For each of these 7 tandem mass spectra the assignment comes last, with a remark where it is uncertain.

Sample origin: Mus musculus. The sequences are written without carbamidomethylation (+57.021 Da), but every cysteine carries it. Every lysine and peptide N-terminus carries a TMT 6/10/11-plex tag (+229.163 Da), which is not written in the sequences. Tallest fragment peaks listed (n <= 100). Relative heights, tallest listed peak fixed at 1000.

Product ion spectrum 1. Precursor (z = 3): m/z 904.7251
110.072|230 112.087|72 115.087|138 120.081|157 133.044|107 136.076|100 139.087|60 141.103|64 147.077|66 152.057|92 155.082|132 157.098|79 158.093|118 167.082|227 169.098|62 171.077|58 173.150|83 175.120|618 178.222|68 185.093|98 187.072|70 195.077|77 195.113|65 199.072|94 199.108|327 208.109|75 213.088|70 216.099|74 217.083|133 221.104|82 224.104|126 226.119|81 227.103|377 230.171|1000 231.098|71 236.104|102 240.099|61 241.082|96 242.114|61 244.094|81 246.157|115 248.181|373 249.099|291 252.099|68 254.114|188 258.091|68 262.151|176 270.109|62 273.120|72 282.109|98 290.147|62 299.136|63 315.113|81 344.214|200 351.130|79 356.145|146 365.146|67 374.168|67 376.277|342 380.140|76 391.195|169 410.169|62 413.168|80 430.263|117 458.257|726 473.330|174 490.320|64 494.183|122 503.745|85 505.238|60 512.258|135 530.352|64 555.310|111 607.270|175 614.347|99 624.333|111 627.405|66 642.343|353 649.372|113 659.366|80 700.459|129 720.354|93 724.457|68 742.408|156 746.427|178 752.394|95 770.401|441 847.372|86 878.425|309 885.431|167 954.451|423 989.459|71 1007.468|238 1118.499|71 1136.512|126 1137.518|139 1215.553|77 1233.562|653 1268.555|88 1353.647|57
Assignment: NNPSQDS[Phospho]PCGLPEEGTLSETDR
Confidence: 99%
Other possibilities: none
Peak assignments: [(112.087, "R-NH3 immonium"), (133.044, "C(cam) immonium"), (158.093, "y1-NH3"), (175.120, "y1"), (230.171, "cleaved tag"), (273.120, "y2-NH3"), (290.147, "y2"), (299.136, "internal NPS"), (315.113, "internal PCG"), (344.214, "b1"), (356.145, "internal PEE"), (374.168, "y3-NH3"), (391.195, "y3"), (413.168, "internal PEEG"), (430.263, "a2"), (458.257, "b2"), (555.310, "b3"), (607.270, "y5"), (614.347, "a4"), (624.333, "b4-H2O"), (642.343, "b4"), (720.354, "y6"), (742.408, "a5"), (752.394, "b5-H2O"), (770.401, "b5"), (878.425, "y8"), (885.431, "b6"), (954.451, "b7-H3PO4"), (989.459, "y9-H2O"), (1007.468, "y9"), (1118.499, "y10-H2O"), (1136.512, "y10"), (1137.518, "y10 13C"), (1215.553, "y11-H2O"), (1233.562, "y11"), (1268.555, "b10-H3PO4")]

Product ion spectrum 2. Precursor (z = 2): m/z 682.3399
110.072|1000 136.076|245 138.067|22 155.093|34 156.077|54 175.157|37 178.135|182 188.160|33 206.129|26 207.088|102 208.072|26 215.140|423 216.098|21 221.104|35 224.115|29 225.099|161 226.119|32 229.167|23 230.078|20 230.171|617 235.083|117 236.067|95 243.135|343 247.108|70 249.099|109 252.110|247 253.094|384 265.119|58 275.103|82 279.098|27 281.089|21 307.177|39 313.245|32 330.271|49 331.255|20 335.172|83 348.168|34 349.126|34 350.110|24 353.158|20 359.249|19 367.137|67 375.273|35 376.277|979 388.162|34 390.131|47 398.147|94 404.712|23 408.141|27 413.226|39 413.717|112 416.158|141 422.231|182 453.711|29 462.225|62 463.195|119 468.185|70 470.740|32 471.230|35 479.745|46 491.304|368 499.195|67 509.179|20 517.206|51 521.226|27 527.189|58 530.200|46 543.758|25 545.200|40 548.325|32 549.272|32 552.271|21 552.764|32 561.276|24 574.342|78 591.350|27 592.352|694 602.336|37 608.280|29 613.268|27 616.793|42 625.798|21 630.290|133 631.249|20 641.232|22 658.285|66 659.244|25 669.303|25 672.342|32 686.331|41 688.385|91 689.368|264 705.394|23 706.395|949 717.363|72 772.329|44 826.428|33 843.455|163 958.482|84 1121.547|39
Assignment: FNS[Phospho]QSDK
Confidence: 75%
Other possibilities: FNSQS[Phospho]DK (15%)
Peak assignments (best match): [(230.171, "cleaved tag"), (359.249, "y1-NH3"), (376.277, "y1"), (491.304, "y2"), (630.290, "a3"), (641.232, "b3-NH3"), (658.285, "b3"), (688.385, "b4-H3PO4"), (689.368, "y4-NH3"), (706.395, "y4")]

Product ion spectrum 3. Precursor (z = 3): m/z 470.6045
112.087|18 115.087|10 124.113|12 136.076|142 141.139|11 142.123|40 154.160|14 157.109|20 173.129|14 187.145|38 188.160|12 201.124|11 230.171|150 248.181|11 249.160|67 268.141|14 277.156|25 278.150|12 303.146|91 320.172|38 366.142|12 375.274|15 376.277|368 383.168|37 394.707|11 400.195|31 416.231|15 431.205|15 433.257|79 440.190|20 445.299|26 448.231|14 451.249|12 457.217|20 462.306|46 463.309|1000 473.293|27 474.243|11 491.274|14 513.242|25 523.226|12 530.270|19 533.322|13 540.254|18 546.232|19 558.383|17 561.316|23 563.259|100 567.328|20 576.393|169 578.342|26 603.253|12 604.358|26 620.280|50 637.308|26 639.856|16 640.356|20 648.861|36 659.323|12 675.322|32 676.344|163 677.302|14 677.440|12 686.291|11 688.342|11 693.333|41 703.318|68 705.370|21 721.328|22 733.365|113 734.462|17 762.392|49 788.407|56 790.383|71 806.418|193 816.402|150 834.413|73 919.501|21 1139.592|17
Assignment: FY[Phospho]TLLSK
Confidence: 90%
Other possibilities: none
Peak assignments: [(136.076, "Y immonium"), (173.129, "internal LS-CO"), (201.124, "internal LS"), (230.171, "cleaved tag"), (376.277, "y1"), (445.299, "y2-H2O"), (463.309, "y2"), (558.383, "y3-H2O"), (576.393, "y3"), (620.280, "b2"), (693.333, "a3"), (703.318, "b3-H2O"), (721.328, "b3"), (806.418, "a4"), (816.402, "b4-H2O"), (834.413, "b4")]

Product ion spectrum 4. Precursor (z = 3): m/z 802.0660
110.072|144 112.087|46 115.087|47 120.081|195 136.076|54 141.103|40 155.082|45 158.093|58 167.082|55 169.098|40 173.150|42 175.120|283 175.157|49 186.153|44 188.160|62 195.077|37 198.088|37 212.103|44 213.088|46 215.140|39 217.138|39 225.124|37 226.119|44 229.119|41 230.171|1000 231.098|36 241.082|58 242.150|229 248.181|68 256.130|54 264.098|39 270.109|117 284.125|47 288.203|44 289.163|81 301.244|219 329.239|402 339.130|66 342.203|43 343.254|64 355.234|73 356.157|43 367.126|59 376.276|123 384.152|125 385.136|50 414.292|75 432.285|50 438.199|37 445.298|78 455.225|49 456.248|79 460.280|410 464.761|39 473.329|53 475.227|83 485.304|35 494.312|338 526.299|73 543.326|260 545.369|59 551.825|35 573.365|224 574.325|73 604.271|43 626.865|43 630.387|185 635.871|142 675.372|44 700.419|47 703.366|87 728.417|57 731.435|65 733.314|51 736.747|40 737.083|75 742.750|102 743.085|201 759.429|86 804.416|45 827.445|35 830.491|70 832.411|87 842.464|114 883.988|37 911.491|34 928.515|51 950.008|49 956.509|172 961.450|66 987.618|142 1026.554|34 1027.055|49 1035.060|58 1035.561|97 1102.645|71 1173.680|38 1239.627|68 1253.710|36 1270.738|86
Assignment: VMLGET[Phospho]NPADS[Phospho]KPGTIR
Confidence: 99%
Other possibilities: none
Peak assignments: [(112.087, "R-NH3 immonium"), (158.093, "y1-NH3"), (175.120, "y1"), (230.171, "cleaved tag"), (256.130, "internal PGT"), (284.125, "internal PAD"), (288.203, "y2"), (301.244, "a1"), (329.239, "b1"), (432.285, "a2"), (460.280, "b2"), (485.304, "y7-H3PO4++"), (526.299, "y5-NH3"), (543.326, "y5"), (545.369, "a3"), (573.365, "b3"), (626.865, "y10-H3PO4++"), (630.387, "b4"), (731.435, "a5"), (759.429, "b5"), (842.464, "b6-H3PO4"), (956.509, "b7-H3PO4"), (1239.627, "b10-H3PO4")]

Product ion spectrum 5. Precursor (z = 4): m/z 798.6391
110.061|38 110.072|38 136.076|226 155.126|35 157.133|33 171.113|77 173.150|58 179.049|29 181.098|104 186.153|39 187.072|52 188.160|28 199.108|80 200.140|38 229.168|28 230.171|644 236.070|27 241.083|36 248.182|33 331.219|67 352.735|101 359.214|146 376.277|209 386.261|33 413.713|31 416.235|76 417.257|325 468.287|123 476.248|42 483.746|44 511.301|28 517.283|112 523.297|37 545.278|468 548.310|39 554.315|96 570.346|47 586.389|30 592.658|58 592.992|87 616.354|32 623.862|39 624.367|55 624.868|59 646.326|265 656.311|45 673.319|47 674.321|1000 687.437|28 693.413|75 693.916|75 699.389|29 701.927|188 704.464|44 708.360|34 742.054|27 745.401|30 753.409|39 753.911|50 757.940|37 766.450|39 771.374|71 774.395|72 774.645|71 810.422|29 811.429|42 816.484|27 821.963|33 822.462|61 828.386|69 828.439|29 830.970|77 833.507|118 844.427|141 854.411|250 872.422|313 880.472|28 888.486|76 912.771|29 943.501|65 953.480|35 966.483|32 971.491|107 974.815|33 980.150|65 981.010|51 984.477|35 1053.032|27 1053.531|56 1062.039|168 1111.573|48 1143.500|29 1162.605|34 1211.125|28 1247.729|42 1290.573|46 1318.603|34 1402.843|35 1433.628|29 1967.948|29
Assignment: EGEEPTVYS[Phospho]DDEEPKDETARK
Confidence: 99%
Other possibilities: none
Peak assignments: [(136.076, "Y immonium"), (171.113, "internal PT-CO"), (181.098, "internal PT-H2O"), (187.072, "internal GE"), (199.108, "internal PT"), (230.171, "cleaved tag"), (331.219, "a1"), (352.735, "y4++"), (359.214, "b1"), (376.277, "y1"), (416.235, "b2"), (417.257, "y5++"), (468.287, "y8+++"), (511.301, "y9+++"), (517.283, "a3"), (545.278, "b3"), (554.315, "y10+++"), (570.346, "internal PKD"), (586.389, "y3-NH3"), (592.658, "y11+++"), (592.992, "y11+++ 13C"), (646.326, "a4"), (656.311, "b4-H2O"), (674.321, "b4"), (687.437, "y4-NH3"), (693.413, "y8-NH3++"), (693.916, "y8-NH3++ 13C"), (699.389, "internal EPKD"), (701.927, "y8++"), (704.464, "y4"), (757.940, "y9-NH3++"), (766.450, "y9++"), (771.374, "b5"), (816.484, "y5-NH3"), (821.963, "y10-H2O++"), (822.462, "y10-NH3++"), (830.970, "y10++"), (833.507, "y5"), (844.427, "a6"), (854.411, "b6-H2O"), (872.422, "b6"), (888.486, "y11++"), (943.501, "a7"), (953.480, "b7-H2O"), (971.491, "b7"), (1062.039, "y14-H3PO4++"), (1111.573, "y15-H3PO4++"), (1318.603, "b10-H3PO4"), (1402.843, "y8"), (1433.628, "b11-H3PO4")]

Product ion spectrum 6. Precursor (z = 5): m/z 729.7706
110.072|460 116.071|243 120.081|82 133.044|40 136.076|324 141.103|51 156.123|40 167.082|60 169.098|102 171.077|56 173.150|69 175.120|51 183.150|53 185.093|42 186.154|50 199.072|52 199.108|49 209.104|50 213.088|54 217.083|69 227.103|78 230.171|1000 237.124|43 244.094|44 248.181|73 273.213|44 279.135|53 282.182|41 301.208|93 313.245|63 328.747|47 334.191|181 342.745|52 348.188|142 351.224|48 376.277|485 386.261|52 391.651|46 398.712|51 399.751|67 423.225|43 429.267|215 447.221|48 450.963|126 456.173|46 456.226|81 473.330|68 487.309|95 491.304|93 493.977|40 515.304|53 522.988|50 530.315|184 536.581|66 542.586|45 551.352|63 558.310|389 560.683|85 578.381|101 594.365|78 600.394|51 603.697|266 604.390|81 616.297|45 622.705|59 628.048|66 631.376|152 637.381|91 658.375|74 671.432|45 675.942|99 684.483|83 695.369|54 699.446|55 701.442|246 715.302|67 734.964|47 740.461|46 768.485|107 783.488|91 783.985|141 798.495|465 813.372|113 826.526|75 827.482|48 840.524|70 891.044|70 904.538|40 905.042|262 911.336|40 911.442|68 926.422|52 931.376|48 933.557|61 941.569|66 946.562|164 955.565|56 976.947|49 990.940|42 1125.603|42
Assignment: not identified

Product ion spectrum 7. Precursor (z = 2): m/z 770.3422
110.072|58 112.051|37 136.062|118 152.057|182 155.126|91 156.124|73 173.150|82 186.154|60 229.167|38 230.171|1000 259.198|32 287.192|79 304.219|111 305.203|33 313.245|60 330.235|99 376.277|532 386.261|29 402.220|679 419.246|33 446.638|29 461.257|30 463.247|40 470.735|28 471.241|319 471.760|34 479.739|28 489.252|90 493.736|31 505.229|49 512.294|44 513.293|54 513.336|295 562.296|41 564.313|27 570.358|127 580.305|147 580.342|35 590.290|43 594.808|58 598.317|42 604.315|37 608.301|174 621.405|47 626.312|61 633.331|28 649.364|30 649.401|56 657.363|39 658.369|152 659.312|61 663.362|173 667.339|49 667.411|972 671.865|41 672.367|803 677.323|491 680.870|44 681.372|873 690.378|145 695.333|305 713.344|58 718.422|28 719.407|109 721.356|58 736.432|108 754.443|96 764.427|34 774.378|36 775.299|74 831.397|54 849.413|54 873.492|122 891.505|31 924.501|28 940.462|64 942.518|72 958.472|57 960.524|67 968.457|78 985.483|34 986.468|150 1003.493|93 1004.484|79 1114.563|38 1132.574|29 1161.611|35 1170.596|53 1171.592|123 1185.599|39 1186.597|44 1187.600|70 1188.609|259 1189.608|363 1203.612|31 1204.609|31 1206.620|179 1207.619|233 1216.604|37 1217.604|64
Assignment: GDS[Phospho]HS[Phospho]PGHK
Confidence: 99%
Other possibilities: none
Peak assignments: [(110.072, "H immonium"), (230.171, "cleaved tag"), (259.198, "a1"), (287.192, "b1"), (376.277, "y1"), (402.220, "b2"), (471.241, "b3-H3PO4"), (513.336, "y2"), (570.358, "y3"), (608.301, "b4-H3PO4"), (649.401, "y4-H2O"), (667.411, "y4"), (721.356, "parent-H3PO4++"), (736.432, "y5-H3PO4"), (775.299, "b5-H3PO4"), (873.492, "y6-H3PO4")]